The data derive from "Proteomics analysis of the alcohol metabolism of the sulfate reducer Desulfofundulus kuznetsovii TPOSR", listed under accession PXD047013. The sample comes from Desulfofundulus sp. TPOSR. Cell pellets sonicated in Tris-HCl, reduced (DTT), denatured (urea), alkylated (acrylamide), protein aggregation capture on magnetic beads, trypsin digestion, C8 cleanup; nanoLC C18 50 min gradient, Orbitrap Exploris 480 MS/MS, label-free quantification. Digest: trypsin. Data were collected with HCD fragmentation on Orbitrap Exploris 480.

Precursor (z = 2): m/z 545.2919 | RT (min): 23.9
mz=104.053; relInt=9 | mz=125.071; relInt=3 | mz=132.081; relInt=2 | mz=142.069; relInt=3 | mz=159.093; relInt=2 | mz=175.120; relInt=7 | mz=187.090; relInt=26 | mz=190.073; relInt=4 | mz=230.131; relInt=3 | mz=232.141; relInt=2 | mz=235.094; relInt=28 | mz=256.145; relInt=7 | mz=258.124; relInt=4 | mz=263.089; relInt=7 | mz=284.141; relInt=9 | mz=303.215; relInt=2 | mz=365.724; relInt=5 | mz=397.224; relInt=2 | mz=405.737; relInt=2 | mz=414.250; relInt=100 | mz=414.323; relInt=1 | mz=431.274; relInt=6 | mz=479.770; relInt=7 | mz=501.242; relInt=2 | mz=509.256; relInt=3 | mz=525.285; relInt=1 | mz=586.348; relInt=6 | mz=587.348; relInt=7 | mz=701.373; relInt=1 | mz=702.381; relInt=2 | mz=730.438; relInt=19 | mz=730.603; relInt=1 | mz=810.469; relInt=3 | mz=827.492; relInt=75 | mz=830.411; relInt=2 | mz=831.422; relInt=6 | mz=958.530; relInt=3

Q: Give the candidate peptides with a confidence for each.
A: MMPWLQKR
Certainty: 99%

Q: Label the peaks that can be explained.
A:
* 175.120 = y(1)
* 303.215 = y(2)
* 431.274 = y(3)
* 730.438 = y(5)
* 365.724 = y(5) 2+
* 827.492 = y(6)
* 414.250 = y(6) 2+
* 958.530 = y(7)
* 479.770 = y(7) 2+
* 263.089 = b(2)
* 810.469 = y(6)-NH3
* 405.737 = y(6)-NH3 2+
* 235.094 = a(2)
* 256.145 = internal-PW-CO
* 284.141 = internal-PW
* 397.224 = internal-PWL
* 525.285 = internal-PWLQ
* 104.053 = imm. M
* 159.093 = imm. W